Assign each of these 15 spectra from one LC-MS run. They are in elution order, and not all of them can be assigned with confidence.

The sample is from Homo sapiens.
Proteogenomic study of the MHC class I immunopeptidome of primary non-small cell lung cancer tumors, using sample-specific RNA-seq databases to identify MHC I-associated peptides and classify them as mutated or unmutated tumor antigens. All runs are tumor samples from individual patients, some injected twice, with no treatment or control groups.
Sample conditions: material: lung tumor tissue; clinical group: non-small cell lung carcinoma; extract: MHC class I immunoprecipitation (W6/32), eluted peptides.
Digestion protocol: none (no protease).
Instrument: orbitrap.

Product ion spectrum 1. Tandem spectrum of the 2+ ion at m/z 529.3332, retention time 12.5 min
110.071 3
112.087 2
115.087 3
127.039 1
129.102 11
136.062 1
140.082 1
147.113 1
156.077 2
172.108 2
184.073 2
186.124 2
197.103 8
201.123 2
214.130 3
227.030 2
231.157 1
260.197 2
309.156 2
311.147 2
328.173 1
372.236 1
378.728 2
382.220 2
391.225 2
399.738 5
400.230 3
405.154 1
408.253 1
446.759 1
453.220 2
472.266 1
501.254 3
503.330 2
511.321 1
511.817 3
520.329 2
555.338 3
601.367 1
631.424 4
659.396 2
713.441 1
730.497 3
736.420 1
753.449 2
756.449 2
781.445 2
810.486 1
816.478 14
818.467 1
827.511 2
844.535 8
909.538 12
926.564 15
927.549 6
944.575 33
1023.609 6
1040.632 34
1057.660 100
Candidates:
1. GRNVKSRKL | 99%
Calculated monoisotopic mass: 1056.6516 Da
Bonds covered: 6 of 8
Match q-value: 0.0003
Peak assignments:
112.087  imm. R-NH3
197.103  b2-NH3
214.130  b2
260.197  y2
311.147  b3-NH3
328.173  b3
372.236  internal-KSR
391.225  b7-NH3 2+
399.738  b7 2+
503.330  y4
520.329  prec-H2O 2+
555.338  b5
631.424  y5
730.497  y6
781.445  b7-NH3
827.511  y7-NH3
844.535  y7
909.538  b8-NH3
926.564  b8
1057.660  prec

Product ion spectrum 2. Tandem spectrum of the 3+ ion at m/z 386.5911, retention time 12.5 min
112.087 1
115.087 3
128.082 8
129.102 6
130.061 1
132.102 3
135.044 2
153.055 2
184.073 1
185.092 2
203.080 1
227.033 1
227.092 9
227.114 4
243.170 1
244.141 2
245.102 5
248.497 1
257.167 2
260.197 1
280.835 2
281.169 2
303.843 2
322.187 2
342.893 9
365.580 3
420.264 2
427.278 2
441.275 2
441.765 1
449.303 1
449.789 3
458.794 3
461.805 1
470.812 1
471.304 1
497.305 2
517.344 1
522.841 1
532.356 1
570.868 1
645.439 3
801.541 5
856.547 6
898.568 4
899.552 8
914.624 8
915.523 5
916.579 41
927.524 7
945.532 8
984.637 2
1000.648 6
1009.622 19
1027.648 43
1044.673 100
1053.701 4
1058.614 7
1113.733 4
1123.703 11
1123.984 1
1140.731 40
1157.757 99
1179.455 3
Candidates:
1. SRLRKTRKL | 90%
Calculated monoisotopic mass: 1156.7517 Da
Bonds covered: 6 of 8
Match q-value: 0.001
Peak assignments:
112.087  imm. R-NH3
132.102  y1
227.114  b2-NH3
243.170  y2-NH3
244.141  b2
257.167  b4 2+
260.197  y2
441.275  b7-NH3 2+
449.303  y7-NH3 2+
449.789  b7 2+
517.344  y4
645.439  y5
801.541  y6
898.568  b7
914.624  y7
1053.701  y8-NH3
1157.757  prec

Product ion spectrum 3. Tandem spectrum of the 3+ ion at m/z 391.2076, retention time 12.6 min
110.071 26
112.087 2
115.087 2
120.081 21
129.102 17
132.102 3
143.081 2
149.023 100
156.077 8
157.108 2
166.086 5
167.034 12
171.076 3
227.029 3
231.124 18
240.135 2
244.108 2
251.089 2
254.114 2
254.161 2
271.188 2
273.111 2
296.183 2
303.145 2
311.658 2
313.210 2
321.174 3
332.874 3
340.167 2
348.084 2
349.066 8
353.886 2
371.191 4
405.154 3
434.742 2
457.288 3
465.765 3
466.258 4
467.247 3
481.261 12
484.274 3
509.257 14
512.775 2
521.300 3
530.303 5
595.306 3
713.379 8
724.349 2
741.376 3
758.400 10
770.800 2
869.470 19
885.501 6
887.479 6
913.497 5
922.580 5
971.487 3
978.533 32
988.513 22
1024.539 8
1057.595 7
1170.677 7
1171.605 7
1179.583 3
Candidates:
1. RRNGQEKHF | 99%
Calculated monoisotopic mass: 1170.6006 Da
Bonds covered: 5 of 8
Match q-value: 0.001
Peak assignments:
110.071  imm. H
112.087  imm. R-NH3
120.081  imm. F
157.108  b2 2+
166.086  y1
296.183  b2-NH3
303.145  y2
313.210  b2
371.191  b6 2+
467.247  b4-NH3
484.274  b4
595.306  b5-NH3
713.379  a6
724.349  b6-NH3
741.376  b6
869.470  b7
988.513  b8-H2O
1171.605  prec

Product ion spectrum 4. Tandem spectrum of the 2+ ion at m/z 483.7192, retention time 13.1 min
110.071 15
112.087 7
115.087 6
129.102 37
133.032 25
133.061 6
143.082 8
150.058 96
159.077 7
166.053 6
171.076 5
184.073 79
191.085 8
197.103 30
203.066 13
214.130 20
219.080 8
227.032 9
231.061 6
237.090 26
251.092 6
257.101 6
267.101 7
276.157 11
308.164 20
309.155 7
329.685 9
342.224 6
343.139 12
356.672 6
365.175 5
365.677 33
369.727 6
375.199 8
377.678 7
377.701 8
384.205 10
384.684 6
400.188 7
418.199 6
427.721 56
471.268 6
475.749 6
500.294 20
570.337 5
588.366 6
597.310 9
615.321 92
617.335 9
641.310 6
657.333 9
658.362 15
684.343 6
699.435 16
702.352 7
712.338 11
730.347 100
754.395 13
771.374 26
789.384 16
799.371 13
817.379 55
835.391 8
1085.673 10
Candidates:
1. GRKGTDDSM | 99%
Calculated monoisotopic mass: 965.4236 Da
Bonds covered: 6 of 8
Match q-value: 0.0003
Peak assignments:
112.087  imm. R-NH3
150.058  y1
159.077  internal-GT
197.103  b2-NH3
203.066  internal-DS
214.130  b2
219.080  y2-H2O
231.061  internal-DD
237.090  y2
308.164  b6 2+
342.224  b3
356.672  b7-H2O 2+
365.677  b7 2+
400.188  b8-H2O 2+
500.294  b5
597.310  b6-H2O
615.321  b6
702.352  a7
712.338  b7-H2O
730.347  b7
789.384  a8
799.371  b8-H2O
817.379  b8

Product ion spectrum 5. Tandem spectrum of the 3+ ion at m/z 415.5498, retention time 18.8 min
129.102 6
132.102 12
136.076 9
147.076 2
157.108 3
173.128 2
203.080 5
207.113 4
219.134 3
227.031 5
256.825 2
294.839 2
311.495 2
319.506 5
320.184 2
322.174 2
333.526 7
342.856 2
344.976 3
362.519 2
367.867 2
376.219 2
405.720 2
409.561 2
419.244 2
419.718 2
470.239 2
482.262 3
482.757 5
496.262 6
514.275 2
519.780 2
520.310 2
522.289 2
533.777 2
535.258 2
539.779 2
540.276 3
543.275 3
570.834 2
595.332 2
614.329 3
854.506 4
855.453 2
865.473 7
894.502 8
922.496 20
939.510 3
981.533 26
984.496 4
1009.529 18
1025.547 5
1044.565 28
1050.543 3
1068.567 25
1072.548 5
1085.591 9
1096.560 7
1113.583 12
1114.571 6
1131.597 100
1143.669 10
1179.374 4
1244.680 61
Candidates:
1. RRREQEEEL | 90%
Calculated monoisotopic mass: 1243.6269 Da
Bonds covered: 4 of 8
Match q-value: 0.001
Peak assignments:
132.102  y1
157.108  b2 2+
419.718  b6-NH3 2+
855.453  b6
984.496  b7

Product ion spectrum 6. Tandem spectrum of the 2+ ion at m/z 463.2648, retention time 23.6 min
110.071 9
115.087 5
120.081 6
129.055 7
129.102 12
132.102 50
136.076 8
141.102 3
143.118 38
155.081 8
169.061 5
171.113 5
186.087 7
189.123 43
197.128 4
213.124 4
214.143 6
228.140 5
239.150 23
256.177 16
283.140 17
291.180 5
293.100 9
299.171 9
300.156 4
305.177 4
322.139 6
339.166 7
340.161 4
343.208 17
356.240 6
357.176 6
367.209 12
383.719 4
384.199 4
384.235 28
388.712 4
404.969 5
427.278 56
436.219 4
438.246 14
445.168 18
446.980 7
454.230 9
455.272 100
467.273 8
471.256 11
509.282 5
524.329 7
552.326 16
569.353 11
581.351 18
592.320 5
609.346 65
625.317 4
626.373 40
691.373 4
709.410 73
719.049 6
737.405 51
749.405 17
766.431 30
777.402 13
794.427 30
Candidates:
1. VRQAPGQGL | 99%
Calculated monoisotopic mass: 924.5141 Da
Bonds covered: 7 of 8
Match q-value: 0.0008
Peak assignments:
132.102  y1
155.081  internal-PG
171.113  y2-H2O
186.087  internal-GQ
189.123  y2
228.140  b4 2+
239.150  b2-NH3
256.177  b2
283.140  internal-PGQ
299.171  y3-H2O
300.156  y3-NH3
305.177  b6 2+
340.161  internal-PGQG
356.240  a3
357.176  y4-NH3
367.209  b3-NH3
384.235  b3
388.712  b8-H2O 2+
427.278  a4
438.246  b4-NH3
454.230  y5-NH3
455.272  b4
471.256  y5
524.329  a5
552.326  b5
581.351  a6
592.320  b6-NH3
609.346  b6
709.410  a7
737.405  b7
766.431  a8
777.402  b8-NH3
794.427  b8

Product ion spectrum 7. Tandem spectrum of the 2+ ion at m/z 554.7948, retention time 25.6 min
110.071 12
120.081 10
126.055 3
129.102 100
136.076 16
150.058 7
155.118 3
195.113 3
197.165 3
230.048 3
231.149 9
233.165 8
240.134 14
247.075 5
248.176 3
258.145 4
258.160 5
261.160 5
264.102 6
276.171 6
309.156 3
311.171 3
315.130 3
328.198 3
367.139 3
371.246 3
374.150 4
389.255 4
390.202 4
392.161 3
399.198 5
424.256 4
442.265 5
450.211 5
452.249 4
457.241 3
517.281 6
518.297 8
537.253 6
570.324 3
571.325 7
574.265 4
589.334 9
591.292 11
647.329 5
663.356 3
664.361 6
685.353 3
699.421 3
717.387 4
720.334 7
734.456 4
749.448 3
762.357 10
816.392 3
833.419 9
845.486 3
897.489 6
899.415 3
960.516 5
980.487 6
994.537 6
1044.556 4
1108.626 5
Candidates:
1. KFIEKAQNM | 98%
Calculated monoisotopic mass: 1107.5747 Da
Bonds covered: 7 of 8
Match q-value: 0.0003
Peak assignments:
120.081  imm. F
150.058  y1
247.075  y2-NH3
248.176  a2
258.160  b2-H2O
264.102  y2
276.171  b2
328.198  internal-KAQ
371.246  b3-H2O
374.150  y3-H2O
389.255  b3
390.202  internal-FIE
392.161  y3
442.265  internal-IEKA
457.241  internal-EKAQ
518.297  b4
574.265  y5-NH3
591.292  y5
699.421  b6-H2O
720.334  y6
816.392  y7-NH3
833.419  y7
845.486  b7
980.487  y8

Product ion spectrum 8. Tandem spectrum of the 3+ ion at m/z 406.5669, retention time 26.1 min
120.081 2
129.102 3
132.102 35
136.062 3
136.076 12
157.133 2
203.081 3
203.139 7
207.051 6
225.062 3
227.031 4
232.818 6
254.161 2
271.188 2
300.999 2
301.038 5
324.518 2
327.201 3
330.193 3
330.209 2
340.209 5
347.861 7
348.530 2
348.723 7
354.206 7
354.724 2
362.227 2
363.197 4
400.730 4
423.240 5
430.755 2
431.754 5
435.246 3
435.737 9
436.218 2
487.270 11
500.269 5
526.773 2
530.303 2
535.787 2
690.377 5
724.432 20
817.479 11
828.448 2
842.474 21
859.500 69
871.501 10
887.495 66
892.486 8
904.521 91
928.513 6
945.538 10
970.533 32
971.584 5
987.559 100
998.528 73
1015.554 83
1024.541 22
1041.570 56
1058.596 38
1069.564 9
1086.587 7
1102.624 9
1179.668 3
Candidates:
1. RRRPSAYQAL | 99%
Calculated monoisotopic mass: 1216.6789 Da
Bonds covered: 5 of 9
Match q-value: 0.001
Peak assignments:
132.102  y1
136.076  imm. Y
203.139  y2
327.201  b5 2+
354.206  b6-NH3 2+
435.246  b7-H2O 2+
435.737  b7-NH3 2+
724.432  b6
859.500  a7
887.495  b7
987.559  a8
998.528  b8-NH3
1015.554  b8
1058.596  a9
1069.564  b9-NH3
1086.587  b9

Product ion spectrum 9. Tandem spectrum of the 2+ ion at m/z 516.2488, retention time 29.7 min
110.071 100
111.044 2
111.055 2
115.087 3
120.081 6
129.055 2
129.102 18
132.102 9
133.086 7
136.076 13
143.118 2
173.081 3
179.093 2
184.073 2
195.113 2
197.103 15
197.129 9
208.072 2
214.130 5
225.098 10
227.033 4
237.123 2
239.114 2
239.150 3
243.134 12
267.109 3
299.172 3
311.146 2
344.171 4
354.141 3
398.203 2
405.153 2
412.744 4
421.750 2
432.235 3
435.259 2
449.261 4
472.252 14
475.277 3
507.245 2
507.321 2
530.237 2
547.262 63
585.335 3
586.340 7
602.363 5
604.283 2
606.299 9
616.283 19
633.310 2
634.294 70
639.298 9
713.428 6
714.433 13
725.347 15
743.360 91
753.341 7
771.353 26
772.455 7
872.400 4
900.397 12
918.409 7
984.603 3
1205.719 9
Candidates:
1. GRFADSHEL | 99%
Calculated monoisotopic mass: 1030.4832 Da
Bonds covered: 6 of 8
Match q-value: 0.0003
Peak assignments:
110.071  imm. H
120.081  imm. F
132.102  y1
197.103  b2-NH3
214.130  b2
225.098  internal-SH
239.114  internal-HE-CO
243.134  y2-H2O
267.109  internal-HE
344.171  b3-NH3
354.141  internal-SHE
398.203  y3
432.235  b4
507.245  prec-H2O 2+
530.237  b5-NH3
547.262  b5
606.299  a6
616.283  b6-H2O
634.294  b6
743.360  a7
753.341  b7-H2O
771.353  b7
872.400  a8
900.397  b8

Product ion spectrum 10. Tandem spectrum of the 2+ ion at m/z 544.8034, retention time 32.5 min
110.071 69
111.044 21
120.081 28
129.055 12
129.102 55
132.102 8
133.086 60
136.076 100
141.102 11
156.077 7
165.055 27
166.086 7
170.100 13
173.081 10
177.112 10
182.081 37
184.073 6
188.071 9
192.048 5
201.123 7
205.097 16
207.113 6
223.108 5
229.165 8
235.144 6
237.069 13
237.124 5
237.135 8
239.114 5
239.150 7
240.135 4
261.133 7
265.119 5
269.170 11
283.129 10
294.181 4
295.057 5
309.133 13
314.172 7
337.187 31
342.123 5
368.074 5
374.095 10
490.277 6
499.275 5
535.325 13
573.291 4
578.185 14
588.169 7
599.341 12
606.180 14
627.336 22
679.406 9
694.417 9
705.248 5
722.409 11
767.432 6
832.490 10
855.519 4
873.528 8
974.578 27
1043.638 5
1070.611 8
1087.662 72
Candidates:
1. RYGIHPAKF | 95%
Calculated monoisotopic mass: 1087.5927 Da
Bonds covered: 4 of 8
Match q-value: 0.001
Peak assignments:
110.071  imm. H
120.081  imm. F
136.076  imm. Y
166.086  y1
294.181  y2
314.172  b5 2+
490.277  b4
599.341  a5
627.336  b5

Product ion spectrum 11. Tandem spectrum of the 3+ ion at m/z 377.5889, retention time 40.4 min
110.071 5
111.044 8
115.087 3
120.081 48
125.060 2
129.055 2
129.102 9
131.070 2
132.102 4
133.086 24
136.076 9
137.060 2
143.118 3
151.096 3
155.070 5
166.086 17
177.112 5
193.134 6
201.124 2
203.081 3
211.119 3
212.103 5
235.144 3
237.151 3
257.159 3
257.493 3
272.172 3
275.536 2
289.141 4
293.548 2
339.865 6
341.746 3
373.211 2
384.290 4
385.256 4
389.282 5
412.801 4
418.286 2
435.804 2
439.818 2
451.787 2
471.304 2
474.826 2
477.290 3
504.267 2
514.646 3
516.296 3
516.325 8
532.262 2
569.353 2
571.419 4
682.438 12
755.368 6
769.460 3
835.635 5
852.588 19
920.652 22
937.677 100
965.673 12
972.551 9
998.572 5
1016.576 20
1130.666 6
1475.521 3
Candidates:
1. RRLKKIGIF | 85%
2. another sequence or form | 15%
Calculated monoisotopic mass: 1129.7448 Da
Bonds covered: 3 of 8
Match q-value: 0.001
Peak assignments:
120.081  imm. F
166.086  y1
341.746  b5 2+
389.282  b6-H2O 2+
418.286  b7-NH3 2+
474.826  b8-NH3 2+
852.588  b7
937.677  a8
965.673  b8

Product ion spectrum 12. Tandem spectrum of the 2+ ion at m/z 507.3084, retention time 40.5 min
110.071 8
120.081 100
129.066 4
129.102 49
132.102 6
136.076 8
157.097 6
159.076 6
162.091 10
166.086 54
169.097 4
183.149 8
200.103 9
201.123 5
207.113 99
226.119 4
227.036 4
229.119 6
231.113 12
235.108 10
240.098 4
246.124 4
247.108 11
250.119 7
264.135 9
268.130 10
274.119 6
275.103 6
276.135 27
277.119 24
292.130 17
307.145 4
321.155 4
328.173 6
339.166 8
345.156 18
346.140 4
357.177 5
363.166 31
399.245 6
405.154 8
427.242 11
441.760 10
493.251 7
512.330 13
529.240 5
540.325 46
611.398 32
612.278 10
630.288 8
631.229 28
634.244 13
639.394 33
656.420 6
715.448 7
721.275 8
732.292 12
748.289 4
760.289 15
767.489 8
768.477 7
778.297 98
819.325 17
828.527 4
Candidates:
1. GRNVLVKDL | 90%
Calculated monoisotopic mass: 1012.6029 Da
Bonds covered: 6 of 8
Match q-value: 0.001
Peak assignments:
132.102  y1
229.119  y2-H2O
328.173  b3
399.245  a4
427.242  b4
441.760  b8 2+
512.330  a5
540.325  b5
611.398  a6
639.394  b6
767.489  b7

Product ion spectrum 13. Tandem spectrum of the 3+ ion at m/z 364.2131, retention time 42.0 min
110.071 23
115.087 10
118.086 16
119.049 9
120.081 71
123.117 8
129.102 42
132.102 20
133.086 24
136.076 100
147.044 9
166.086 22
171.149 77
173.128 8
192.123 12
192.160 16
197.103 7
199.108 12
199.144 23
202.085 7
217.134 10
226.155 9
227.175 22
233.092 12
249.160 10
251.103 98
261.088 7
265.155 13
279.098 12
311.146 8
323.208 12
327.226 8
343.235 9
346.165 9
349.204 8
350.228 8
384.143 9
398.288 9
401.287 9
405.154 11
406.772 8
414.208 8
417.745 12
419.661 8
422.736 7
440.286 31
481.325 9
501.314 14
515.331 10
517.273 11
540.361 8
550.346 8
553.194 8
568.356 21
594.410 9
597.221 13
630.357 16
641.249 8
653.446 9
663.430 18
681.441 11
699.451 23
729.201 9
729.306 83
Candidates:
1. DYIKRVPSI | 90%
Calculated monoisotopic mass: 1089.6182 Da
Bonds covered: 3 of 8
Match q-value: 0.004
Peak assignments:
132.102  y1
136.076  imm. Y
251.103  a2
261.088  b2-H2O
279.098  b2
350.228  y6 2+
398.288  internal-IKR
406.772  y7 2+
481.325  internal-KRVP
681.441  y6-H2O
699.451  y6

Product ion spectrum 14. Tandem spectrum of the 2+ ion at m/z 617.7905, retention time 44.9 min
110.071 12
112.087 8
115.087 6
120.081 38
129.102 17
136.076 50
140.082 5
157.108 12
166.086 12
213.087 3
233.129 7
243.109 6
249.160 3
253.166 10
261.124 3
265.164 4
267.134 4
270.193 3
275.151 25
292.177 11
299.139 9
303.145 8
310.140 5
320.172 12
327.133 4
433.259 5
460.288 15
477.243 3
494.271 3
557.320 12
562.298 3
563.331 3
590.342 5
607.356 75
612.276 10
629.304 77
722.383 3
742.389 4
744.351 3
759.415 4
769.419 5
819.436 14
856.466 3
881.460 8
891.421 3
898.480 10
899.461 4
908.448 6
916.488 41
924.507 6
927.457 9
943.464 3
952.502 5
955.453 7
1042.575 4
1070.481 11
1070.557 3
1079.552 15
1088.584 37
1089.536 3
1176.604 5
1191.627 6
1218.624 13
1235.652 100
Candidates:
1. YYIRETENF | 80%
2. another sequence or form | 20%
Peak assignments:
112.087  imm. R-NH3
120.081  imm. F
136.076  imm. Y
166.086  y1
299.139  a2
327.133  b2
891.421  y7-NH3
908.448  y7
927.457  a7
955.453  b7
Likely co-fragmented peptide: RYPPDIRATF, charge 2, m/z 618.33; its peaks: y2 267.134, b2 320.172, y4 494.271, y5 607.356, b5 629.304, y6 722.383, b6 742.389, y7 819.436, y8 916.488, y9 1079.552

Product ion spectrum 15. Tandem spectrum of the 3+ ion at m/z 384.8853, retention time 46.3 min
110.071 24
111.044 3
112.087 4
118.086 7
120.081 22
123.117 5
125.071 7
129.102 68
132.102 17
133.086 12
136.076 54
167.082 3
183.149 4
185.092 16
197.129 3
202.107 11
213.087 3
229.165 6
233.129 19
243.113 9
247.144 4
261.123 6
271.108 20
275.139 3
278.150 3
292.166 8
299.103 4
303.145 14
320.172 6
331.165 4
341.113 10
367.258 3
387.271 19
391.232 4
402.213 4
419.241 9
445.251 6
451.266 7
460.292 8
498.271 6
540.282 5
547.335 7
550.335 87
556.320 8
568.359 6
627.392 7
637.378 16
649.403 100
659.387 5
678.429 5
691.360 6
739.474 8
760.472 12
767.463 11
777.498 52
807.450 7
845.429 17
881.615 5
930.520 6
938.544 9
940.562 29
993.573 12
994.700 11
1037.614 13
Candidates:
1. DPYKVYRIV | 99%
Calculated monoisotopic mass: 1151.6339 Da
Bonds covered: 7 of 8
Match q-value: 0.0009
Peak assignments:
112.087  imm. R-NH3
118.086  y1
136.076  imm. Y
185.092  a2
213.087  b2
233.129  internal-PY-CO
261.123  internal-PY
292.166  internal-YK
320.172  internal-YR
387.271  y3
391.232  internal-YKV
419.241  internal-VYR
547.335  internal-KVYR
550.335  y4
649.403  y5
760.472  y6-NH3
777.498  y6
807.450  internal-PYKVYR
940.562  y7
1037.614  y8